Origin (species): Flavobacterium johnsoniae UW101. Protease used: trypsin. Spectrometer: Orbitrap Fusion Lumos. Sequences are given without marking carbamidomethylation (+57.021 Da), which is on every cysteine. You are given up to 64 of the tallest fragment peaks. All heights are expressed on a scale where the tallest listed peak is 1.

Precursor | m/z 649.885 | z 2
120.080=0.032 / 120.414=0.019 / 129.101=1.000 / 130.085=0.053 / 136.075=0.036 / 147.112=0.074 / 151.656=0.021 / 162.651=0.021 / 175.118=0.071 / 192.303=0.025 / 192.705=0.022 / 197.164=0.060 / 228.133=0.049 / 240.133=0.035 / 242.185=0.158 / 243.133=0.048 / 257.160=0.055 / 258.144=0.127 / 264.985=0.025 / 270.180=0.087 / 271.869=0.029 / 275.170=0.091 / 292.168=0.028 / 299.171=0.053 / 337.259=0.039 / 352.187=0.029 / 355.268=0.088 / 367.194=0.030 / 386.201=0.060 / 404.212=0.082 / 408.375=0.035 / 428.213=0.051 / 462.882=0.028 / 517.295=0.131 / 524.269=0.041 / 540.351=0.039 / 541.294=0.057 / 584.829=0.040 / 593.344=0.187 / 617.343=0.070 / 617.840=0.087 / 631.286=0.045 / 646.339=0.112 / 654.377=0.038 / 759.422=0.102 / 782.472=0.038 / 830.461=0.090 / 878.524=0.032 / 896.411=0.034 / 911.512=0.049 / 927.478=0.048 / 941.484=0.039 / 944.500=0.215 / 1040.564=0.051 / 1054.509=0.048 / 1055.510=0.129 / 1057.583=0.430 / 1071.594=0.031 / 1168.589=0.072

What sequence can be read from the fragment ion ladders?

In neutral form, the 2+ precursor at m/z 649.885 has a mass of 1297.755 Da.

y series read C-terminus first; origin at water plus a proton (19.018):
y1 147.112: +128.094 = K
y2 275.170: +128.058 = Q
y3 404.212: +129.042 = E
y4 517.295: +113.083 = L/I
y5 646.339: +129.044 = E
y6 759.422: +113.083 = L/I
y7 830.461: +71.039 = A
y8 944.500: +114.039 = N
y9 1057.583: +113.083 = L/I
From the last y ion to the intact peptide (MH+): 241.18 = a gap consistent with K + L/I

Reading the b ions from the N-terminus, with a proton (1.007) as the start:
b2 242.185: +241.178 = a gap consistent with K + L/I
b3 355.268: +113.083 = L/I
b5 540.351: +185.083 = a gap consistent with A + N, or G + Q
b7 782.472: +242.121 = a gap consistent with E + L/I, or K + N, or N + Q

The steps fix [gap 241.178]LNALELEQK, where a mass stands for residues that they leave open. Mass does not tell L from I, so L stands for either.

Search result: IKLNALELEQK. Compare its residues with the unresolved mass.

Gap 241.178 -> IK (241.179)
The whole peptide comes to 1297.761 Da, against 1297.755 measured.

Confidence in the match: confident, 99%
Fragment assignments: 129.10 (y1-H2O+), 130.09 (y1-NH3+), 147.11 (y1+), 228.13 (LN internal), 242.19 (b2+), 243.13 (LE internal), 257.16 (y2-H2O+), 258.14 (y2-NH3+), 275.17 (y2+), 299.17 (LNA internal), 337.26 (b3-H2O+), 355.27 (b3+), 386.20 (y3-H2O+), 404.21 (y3+), 428.21 (NALE internal), 517.30 (y4+), 540.35 (b5+), 584.83 (y10-NH3++), 593.34 (y10++), 646.34 (y5+), 759.42 (y6+), 782.47 (b7+), 830.46 (y7+), 878.52 (b8-NH3+), 927.48 (y8-NH3+), 944.50 (y8+), 1040.56 (y9-NH3+), 1057.58 (y9+)